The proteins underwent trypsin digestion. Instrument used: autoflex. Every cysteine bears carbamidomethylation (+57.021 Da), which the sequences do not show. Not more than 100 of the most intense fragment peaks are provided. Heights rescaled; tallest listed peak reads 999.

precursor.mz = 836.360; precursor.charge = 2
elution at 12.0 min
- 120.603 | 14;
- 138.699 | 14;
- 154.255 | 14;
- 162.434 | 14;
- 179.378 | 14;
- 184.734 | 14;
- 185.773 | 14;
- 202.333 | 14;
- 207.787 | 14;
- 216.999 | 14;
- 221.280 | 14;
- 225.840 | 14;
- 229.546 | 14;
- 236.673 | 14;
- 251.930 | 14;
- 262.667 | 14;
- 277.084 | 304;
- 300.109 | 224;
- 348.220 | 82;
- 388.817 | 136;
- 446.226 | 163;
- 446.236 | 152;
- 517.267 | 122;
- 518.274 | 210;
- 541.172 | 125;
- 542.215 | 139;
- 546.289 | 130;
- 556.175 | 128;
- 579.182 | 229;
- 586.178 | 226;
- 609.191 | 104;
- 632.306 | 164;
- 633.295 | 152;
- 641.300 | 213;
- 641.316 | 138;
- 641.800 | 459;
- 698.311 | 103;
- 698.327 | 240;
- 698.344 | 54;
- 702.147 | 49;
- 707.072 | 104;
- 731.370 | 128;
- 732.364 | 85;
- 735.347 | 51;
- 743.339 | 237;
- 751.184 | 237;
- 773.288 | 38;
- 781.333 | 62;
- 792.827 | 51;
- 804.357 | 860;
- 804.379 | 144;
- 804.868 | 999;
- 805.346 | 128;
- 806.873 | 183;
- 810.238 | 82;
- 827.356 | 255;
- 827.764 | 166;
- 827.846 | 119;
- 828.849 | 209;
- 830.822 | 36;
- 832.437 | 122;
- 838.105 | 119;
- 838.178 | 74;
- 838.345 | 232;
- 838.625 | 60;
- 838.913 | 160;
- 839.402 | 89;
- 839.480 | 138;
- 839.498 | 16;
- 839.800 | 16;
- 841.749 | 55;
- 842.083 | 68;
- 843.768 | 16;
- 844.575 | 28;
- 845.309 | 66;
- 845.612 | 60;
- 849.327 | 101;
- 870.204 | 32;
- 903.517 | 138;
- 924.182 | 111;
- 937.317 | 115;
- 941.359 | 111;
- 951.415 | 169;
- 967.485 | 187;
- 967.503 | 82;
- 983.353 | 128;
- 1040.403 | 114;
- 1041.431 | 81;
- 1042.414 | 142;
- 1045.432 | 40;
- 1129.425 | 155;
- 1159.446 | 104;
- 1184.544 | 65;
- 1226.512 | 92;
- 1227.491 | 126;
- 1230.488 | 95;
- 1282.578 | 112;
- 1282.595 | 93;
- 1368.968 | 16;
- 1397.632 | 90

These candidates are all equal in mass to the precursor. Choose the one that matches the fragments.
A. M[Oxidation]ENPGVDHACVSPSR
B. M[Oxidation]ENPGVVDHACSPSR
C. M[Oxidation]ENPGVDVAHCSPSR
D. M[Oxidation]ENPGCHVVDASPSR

Result: D, M[Oxidation]ENPGCHVVDASPSR. Matched b and y ion counts: 6 for A, 7 for B, 7 for C and 11 for D.

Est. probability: 99%
Fragment annotation: 277.08 -> b(2), 827.36 -> precursor-H2O++, 698.33 -> y(13)++, 641.30 -> y(12)++, 632.31 -> y(6), 446.24 -> y(4), 731.37 -> y(7), 517.27 -> y(5), 827.85 -> precursor-NH3++, 941.36 -> b(8), 1226.51 -> b(11), 967.50 -> y(9), 1184.54 -> y(11)